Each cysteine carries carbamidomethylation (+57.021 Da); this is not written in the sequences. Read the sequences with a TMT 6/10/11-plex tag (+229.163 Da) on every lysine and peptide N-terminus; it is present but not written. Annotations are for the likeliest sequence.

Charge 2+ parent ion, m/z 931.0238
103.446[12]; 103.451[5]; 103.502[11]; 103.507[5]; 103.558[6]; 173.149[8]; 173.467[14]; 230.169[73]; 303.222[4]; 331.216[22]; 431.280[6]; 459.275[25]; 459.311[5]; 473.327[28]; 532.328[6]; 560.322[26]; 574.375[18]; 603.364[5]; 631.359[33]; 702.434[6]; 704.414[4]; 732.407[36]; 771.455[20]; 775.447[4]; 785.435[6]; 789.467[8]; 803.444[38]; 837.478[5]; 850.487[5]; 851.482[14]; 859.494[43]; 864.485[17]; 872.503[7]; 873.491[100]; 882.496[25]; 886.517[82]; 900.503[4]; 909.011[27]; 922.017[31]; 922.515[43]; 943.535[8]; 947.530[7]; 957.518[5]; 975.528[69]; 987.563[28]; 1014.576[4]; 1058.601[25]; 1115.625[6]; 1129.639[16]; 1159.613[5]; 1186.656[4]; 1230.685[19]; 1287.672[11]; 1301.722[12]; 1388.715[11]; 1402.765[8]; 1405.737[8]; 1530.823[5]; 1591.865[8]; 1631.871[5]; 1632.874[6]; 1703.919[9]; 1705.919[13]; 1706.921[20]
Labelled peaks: y2+ +KP at 473.327; y3+ +T at 574.375; y4+ +Q at 702.434; y5+ +S at 789.467; y6+ +P at 886.517; y7+ +T at 987.563; y8+ +A at 1058.601; y9+ +A at 1129.639; y10+ +T at 1230.685; y11+ +A at 1301.722; y12+ +T at 1402.765; y13+ +Q at 1530.823; b1+ +T at 331.216; b2+ +Q at 459.275; b3+ +T at 560.322; b4+ +A at 631.359; b5+ +T at 732.407; b6+ +A at 803.444; b8+ +AT at 975.528; b10+ +PS at 1159.613; b11+ +Q at 1287.672; b12+ +T at 1388.715; b13++ +K at 873.491; y5-H2O+ at 771.455; b6-H2O+ at 785.435; b8-H2O+ at 957.518; b13-H2O++ at 864.485; a1+ at 303.222; a2+ at 431.280; a3+ at 532.328; a4+ at 603.364; a5+ at 704.414; a6+ at 775.447; a8+ at 947.530; parent-H2O++ at 922.017; parent-NH3++ at 922.515; int TK at 459.311; intact tag at 230.169
First choice: TQTATAATPSQTKP - 99%
Elemental formula: C74[13C]8H139N19[15N]2O27; Precursor error: -1.5 ppm; Intensity explained: 75%; Bond coverage: 13 of 13; From protein: ATP-dependent Clp protease proteolytic subunit (CTHT_0068390, G0SH21); Residues: 146-159; Species: Chaetomium thermophilum

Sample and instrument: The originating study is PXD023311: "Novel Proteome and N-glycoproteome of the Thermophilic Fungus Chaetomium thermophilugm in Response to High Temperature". The sample was obtained from Thermochaetoides thermophila. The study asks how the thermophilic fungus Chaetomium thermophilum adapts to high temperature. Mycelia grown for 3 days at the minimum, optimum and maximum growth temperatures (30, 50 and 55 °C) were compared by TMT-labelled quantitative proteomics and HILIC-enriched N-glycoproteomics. Experimental condition: strain: CGMCC 3.17990; material: mycelium; medium: CCM medium; time: 3 days growth; temperature: 30, 50 and 55 °C mixed in one TMT set; fraction: 8. Peptides were generated by digestion with trypsin. These are HCD spectra acquired on Q Exactive Plus.